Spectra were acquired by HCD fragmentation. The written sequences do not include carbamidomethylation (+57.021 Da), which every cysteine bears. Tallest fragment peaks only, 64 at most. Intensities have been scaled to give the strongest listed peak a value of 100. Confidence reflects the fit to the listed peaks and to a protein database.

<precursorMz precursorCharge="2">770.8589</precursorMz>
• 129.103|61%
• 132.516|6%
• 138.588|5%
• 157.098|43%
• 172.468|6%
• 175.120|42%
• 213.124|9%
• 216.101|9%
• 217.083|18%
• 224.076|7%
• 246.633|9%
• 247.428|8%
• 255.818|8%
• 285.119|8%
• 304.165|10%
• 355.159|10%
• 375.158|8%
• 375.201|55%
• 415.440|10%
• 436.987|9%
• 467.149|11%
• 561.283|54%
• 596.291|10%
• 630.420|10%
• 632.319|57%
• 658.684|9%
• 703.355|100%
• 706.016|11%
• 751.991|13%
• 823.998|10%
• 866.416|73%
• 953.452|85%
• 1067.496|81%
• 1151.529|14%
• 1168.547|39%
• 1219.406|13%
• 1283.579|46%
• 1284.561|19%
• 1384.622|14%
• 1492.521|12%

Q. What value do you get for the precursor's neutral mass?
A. The calculation (m/z − 1.00728) × 2 returns 1539.703 Da.

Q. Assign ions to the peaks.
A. 175.120 is y1 +R | 304.165 is y2 +E | 375.201 is y3 +A | 561.283 is y4 +W | 632.319 is y5 +A | 703.355 is y6 +A | 866.416 is y7 +Y | 953.452 is y8 +S | 1067.496 is y9 +N | 1168.547 is y10 +T | 1283.579 is y11 +D | 1384.622 is y12 +T | 157.098 is b2 +GV | 1151.529 is y10-NH3 | 129.103 is a2 | 216.101 is internal TN | 217.083 is internal TD

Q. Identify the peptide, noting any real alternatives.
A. GVTDTNSYAAWAER (confidence 0.99)